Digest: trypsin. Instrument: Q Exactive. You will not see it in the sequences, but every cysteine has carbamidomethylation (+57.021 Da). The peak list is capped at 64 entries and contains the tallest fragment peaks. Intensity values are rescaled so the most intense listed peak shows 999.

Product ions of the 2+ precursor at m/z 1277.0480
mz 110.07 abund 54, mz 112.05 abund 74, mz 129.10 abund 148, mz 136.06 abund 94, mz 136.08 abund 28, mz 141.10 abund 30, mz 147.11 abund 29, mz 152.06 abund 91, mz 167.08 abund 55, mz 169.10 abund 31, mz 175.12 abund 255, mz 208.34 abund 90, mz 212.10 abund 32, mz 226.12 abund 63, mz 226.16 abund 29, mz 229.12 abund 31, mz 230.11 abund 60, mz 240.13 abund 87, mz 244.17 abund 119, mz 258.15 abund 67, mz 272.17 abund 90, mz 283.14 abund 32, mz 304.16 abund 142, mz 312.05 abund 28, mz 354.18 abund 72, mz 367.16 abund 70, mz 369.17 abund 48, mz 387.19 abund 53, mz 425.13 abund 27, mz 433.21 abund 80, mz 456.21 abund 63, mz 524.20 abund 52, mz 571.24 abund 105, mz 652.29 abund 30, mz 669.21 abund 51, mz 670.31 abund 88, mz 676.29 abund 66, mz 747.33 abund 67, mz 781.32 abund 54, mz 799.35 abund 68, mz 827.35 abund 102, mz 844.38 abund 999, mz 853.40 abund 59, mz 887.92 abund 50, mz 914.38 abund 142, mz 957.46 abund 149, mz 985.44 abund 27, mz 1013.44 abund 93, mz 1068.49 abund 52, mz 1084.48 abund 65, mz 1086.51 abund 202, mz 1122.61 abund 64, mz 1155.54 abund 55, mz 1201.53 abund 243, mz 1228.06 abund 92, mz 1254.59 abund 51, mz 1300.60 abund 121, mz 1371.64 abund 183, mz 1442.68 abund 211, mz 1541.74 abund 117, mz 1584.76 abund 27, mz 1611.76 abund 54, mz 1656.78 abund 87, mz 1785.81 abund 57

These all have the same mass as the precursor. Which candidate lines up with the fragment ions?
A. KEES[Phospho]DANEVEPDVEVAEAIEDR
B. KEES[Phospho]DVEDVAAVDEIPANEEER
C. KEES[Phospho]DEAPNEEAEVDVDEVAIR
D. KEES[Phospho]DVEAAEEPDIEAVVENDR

The answer is B. The number of matched b and y ions is 4 for A, 18 for B, 4 for C and 6 for D.

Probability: 99%
Peak labels:
| m/z | ion |
|---|---|
| 175.12 | y_1 +R |
| 304.16 | y_2 +E |
| 433.21 | y_3 +E |
| 676.29 | y_5 +NE |
| 747.33 | y_6 +A |
| 844.38 | y_7 +P |
| 957.46 | y_8 +I |
| 1086.51 | y_9 +E |
| 1201.53 | y_10 +D |
| 1300.60 | y_11 +V |
| 1371.64 | y_12 +A |
| 1442.68 | y_13 +A |
| 1541.74 | y_14 +V |
| 1656.78 | y_15 +D |
| 1785.81 | y_16 +E |
| 258.15 | b_2 +KE |
| 387.19 | b_3 +E |
| 669.21 | b_5 +S[Phospho]D |
| 827.35 | y_7-NH3 |
| 1068.49 | y_9-H2O |
| 240.13 | b_2-H2O |
| 369.17 | b_3-H2O |
| 456.21 | b_4-H3PO4 |
| 571.24 | b_5-H3PO4 |
| 670.31 | b_6-H3PO4 |
| 799.35 | b_7-H3PO4 |
| 914.38 | b_8-H3PO4 |
| 1013.44 | b_9-H3PO4 |
| 1084.48 | b_10-H3PO4 |
| 1254.59 | b_12-H3PO4 |
| 1611.76 | b_15-H3PO4 |
| 1228.06 | parent-H3PO4²⁺ |
| 141.10 | int. PA-CO |
| 169.10 | int. PA |
| 283.14 | int. PAN |